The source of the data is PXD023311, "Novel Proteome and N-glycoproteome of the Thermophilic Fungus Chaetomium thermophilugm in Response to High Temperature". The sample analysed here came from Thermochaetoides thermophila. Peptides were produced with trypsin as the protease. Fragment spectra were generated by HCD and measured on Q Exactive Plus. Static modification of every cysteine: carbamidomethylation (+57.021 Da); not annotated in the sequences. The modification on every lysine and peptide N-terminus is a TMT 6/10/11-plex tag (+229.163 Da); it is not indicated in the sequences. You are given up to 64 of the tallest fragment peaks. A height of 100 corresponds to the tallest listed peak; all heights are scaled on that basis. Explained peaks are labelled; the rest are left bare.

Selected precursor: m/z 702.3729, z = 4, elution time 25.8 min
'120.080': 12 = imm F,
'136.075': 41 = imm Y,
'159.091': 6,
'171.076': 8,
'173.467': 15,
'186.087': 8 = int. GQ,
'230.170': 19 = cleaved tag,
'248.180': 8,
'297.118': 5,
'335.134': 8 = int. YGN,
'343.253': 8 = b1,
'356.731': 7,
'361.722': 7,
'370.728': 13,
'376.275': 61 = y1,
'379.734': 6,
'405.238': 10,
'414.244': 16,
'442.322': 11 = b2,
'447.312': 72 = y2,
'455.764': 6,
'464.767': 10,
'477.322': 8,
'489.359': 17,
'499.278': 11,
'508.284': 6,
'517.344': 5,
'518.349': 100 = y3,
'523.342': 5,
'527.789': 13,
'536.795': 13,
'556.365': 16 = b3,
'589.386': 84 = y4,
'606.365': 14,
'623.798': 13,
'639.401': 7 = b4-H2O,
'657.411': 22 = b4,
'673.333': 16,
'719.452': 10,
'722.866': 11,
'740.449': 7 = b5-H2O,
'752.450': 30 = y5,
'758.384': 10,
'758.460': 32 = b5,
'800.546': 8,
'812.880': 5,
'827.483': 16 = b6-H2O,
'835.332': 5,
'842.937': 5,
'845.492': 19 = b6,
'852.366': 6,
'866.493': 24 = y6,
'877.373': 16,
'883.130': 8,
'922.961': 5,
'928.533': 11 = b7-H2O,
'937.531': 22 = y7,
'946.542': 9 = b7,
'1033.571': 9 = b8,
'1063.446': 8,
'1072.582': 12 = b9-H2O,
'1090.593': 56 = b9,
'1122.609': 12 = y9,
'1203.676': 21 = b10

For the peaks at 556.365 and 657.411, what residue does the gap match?
The spacing of 101.046 matches threonine (T), whose residue mass is 101.048.

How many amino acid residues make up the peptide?
Residue count: 23.

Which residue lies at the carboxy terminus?
That is lysine (K).

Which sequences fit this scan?
IVNTTSTSGIYGNFGQANYAAAK
Reliability: very strong

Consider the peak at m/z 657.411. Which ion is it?
m/z: 657.411 | Ion: b4 | Description: the first 4 residues (IVNT), charge 1+

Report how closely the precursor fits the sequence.
Compared with the calculated m/z (702.3749), the error amounts to -2.8 ppm.

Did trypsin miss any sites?
Missed cleavages: none.